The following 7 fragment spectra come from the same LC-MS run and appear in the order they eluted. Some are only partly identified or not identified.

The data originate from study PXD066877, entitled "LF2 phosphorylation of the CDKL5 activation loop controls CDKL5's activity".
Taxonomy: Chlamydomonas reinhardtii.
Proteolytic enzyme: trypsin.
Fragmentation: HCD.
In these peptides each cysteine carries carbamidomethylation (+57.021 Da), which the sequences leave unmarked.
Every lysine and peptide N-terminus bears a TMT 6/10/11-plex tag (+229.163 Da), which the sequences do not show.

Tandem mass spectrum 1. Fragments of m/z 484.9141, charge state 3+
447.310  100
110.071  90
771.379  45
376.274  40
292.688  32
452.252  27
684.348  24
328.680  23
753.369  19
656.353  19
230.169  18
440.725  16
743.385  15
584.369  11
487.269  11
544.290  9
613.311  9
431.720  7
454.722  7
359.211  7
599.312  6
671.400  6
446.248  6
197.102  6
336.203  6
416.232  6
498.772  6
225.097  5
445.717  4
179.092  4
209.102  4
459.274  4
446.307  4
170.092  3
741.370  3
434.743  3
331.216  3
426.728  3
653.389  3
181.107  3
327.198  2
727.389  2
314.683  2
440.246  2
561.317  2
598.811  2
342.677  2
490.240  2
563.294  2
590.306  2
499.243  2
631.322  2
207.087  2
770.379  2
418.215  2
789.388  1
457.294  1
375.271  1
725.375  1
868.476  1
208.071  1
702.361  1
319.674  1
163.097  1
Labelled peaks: 110.071 imm. H, 181.107 HA-CO internal, 197.102 SH-CO internal, 207.087 SH-H2O internal, 209.102 HA internal, 225.097 SH internal, 230.169 tag ion, 292.688 y3²⁺, 327.198 y4-H2O²⁺, 331.216 a1, 336.203 y4²⁺, 359.211 b1, 376.274 y1, 416.232 b2, 434.743 y7-H3PO4²⁺, 447.310 y2, 452.252 prec-H3PO4³⁺, 454.722 b8-H3PO4²⁺, 459.274 a3, 487.269 b3, 490.240 b9-H3PO4²⁺, 498.772 y9-H3PO4²⁺, 544.290 b4, 584.369 y3, 613.311 b5-H3PO4, 653.389 y4-H2O, 671.400 y4, 684.348 b6-H3PO4, 771.379 b7-H3PO4, 868.476 y7-H3PO4
Assignment: EGAGS(+79.97)ASHAK
Conf.: good, 85%
Other candidates: EGAGSAS(+79.97)HAK, speculative, 10%
Neutral mass: 1451.720 Da

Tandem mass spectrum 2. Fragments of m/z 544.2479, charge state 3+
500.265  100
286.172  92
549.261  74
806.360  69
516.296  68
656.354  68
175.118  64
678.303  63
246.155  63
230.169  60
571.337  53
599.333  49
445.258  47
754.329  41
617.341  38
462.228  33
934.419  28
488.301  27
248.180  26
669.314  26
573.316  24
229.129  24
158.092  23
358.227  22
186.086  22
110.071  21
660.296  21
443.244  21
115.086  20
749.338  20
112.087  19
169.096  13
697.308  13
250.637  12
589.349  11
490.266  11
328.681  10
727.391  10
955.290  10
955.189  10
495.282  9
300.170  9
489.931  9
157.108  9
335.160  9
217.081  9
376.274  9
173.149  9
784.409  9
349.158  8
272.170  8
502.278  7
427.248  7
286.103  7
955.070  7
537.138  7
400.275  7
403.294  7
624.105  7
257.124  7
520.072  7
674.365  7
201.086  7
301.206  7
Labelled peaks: 112.087 imm. R-NH3, 157.108 y1-H2O, 158.092 y1-NH3, 175.118 y1, 186.086 GAG internal, 201.086 AE internal, 217.081 ES internal, 229.129 y2-NH3, 230.169 tag ion, 246.155 y2, 257.124 GAGA internal, 443.244 b3-H3PO4, 462.228 y4, 500.265 b4-H3PO4, 549.261 y5, 599.333 b5-H3PO4, 656.354 b6-H3PO4, 660.296 y6-H2O, 669.314 a5, 678.303 y6, 697.308 b5, 727.391 b7-H3PO4, 749.338 y7, 754.329 b6, 784.409 b8-H3PO4, 806.360 y8, 934.419 y10
Assignment: SGS(+79.97)GVGAGAESSEAR
Conf.: fair, 75%
Other candidates: S(+79.97)GSGVGAGAESSEAR, speculative, 25%
Neutral mass: 1629.722 Da

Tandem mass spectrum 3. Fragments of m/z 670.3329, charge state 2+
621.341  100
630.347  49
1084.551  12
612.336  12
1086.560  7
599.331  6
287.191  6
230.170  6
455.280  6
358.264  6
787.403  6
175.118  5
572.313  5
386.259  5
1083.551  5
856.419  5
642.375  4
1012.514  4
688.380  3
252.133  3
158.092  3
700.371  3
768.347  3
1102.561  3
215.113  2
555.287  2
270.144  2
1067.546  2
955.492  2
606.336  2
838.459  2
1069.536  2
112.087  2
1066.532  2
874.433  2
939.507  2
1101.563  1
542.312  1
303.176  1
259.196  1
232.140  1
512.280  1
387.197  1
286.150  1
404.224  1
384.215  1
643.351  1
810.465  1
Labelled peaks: 112.087 imm. R-NH3, 158.092 y1-NH3, 175.118 y1, 215.113 y2-NH3, 230.170 tag ion, 232.140 y2, 252.133 PAT-H2O internal, 259.196 a1, 270.144 PAT internal, 286.150 y3-NH3, 287.191 b1, 303.176 y3, 358.264 a2, 386.259 b2, 387.197 y4-NH3, 404.224 y4, 455.280 b3-H3PO4, 542.312 b4-H3PO4, 555.287 y6-NH3, 572.313 y6, 599.331 b5-H3PO4, 621.341 prec-H3PO4²⁺, 643.351 y7, 700.371 y8, 768.347 b6, 787.403 y9, 838.459 b8-H3PO4, 856.419 y10-H3PO4, 939.507 b9-H3PO4, 955.492 y11-H3PO4
Assignment: GVS(+79.97)SGAPATAGR
Conf.: firm, 99%
Other candidates: nothing close
Neutral mass: 1338.651 Da

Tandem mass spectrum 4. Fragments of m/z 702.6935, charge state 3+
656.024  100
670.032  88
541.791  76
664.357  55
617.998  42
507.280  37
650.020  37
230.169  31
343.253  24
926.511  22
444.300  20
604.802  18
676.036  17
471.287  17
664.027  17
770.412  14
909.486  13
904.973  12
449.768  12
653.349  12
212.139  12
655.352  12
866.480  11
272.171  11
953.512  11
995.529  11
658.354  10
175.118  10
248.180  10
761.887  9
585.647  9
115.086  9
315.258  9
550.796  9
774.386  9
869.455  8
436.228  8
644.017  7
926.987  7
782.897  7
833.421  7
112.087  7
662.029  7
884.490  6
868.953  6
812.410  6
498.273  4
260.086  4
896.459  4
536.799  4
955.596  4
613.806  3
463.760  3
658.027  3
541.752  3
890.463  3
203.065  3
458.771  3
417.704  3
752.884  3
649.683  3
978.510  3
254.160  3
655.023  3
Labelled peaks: 112.087 imm. R-NH3, 175.118 y1, 230.169 tag ion, 254.160 y2-H2O, 272.171 y2, 315.258 a1, 343.253 b1, 444.300 b2, 449.768 b7²⁺, 463.760 y9²⁺, 498.273 b8-H2O²⁺, 507.280 b8²⁺, 541.791 b9-H3PO4²⁺, 670.032 prec-H3PO4³⁺, 782.897 y16-H3PO4²⁺, 833.421 y17-H3PO4²⁺, 909.486 y9-NH3, 926.511 y9
Assignment: LTPGSGRDS(+79.97)PTAASARPR
Conf.: good, 90%
Other candidates: nothing close
Neutral mass: 2105.059 Da

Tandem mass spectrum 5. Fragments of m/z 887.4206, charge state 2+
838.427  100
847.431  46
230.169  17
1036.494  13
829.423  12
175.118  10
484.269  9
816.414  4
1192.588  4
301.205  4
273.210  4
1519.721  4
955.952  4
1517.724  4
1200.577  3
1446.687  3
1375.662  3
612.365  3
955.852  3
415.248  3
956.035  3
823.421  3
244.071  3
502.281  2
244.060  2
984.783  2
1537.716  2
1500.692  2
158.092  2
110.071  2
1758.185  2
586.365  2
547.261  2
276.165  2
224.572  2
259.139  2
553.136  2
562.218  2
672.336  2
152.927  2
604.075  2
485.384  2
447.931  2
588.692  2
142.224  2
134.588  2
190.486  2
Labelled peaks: 158.092 y1-NH3, 175.118 y1, 230.169 tag ion, 259.139 y2-NH3, 273.210 a1, 276.165 y2, 301.205 b1, 415.248 b3, 484.269 b4-H3PO4, 838.427 prec-H3PO4²⁺, 1036.494 y12, 1192.588 y14, 1200.577 b14-H3PO4
Assignment: AGGS(+79.97)GVGGGSGSSAVTTR
Conf.: good, 85%
Other candidates: nothing close
Neutral mass: 1772.827 Da

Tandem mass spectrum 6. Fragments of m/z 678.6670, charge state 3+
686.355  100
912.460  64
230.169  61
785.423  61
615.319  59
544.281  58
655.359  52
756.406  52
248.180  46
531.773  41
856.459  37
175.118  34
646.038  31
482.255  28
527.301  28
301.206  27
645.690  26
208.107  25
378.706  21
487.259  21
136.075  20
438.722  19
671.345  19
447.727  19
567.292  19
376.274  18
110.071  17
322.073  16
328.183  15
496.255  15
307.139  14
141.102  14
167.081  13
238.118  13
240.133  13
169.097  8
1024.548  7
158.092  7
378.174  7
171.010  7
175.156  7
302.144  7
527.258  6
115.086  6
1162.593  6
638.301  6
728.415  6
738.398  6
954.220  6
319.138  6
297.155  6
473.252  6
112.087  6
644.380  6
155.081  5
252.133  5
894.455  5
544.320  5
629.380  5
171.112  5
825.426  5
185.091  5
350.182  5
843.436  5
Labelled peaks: 112.087 imm. R-NH3, 141.102 PA-CO internal, 155.081 GP internal, 158.092 y1-NH3, 169.097 PA internal, 171.112 AV internal, 175.118 y1, 230.169 tag ion, 240.133 PAA internal, 297.155 AAGP internal, 301.206 b1, 302.144 y3-NH3, 487.259 y5, 527.258 y6-NH3, 527.301 b3, 544.281 y6, 615.319 y7, 655.359 b4, 686.355 y8, 728.415 a5, 738.398 b5-H2O, 756.406 b5, 785.423 y9, 825.426 b6-H2O, 843.436 b6, 856.459 y10, 912.460 b7-H3PO4, 1024.548 y12
Assignment: APEQTSS(+79.97)PAAVAAGPAGSR
Conf.: firm, 98%
Other candidates: nothing close
Neutral mass: 2032.979 Da

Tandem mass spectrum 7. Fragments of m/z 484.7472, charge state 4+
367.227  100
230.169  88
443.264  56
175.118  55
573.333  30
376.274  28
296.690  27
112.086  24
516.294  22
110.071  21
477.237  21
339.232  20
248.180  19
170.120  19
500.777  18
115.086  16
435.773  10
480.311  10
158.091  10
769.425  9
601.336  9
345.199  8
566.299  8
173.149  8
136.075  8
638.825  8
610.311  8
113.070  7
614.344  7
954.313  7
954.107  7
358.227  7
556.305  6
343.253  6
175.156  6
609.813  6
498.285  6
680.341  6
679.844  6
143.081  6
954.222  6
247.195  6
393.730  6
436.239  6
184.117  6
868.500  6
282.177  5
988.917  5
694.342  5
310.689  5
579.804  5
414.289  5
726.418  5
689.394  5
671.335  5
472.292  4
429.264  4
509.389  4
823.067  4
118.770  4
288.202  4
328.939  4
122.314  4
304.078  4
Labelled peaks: 110.071 imm. H, 112.086 imm. R-NH3, 158.091 y1-NH3, 175.118 y1, 184.117 b1²⁺, 230.169 tag ion, 282.177 b3-H3PO4²⁺, 288.202 y2, 310.689 b4-H3PO4²⁺, 339.232 a1, 367.227 b1, 393.730 y7²⁺, 443.264 y8²⁺, 477.237 b7-H3PO4²⁺, 480.311 b2, 500.777 y9²⁺, 556.305 y5-NH3, 566.299 y10²⁺, 573.333 y5, 609.813 y11²⁺, 610.311 y11²⁺ 13C, 679.844 y13-H3PO4²⁺, 680.341 y13-H3PO4²⁺ 13C, 769.425 y7-NH3, 868.500 y8-NH3
Assignment: HLT(+79.97)GSMDVGRPSTLR
Conf.: firm, 98%
Other candidates: nothing close
Neutral mass: 1934.960 Da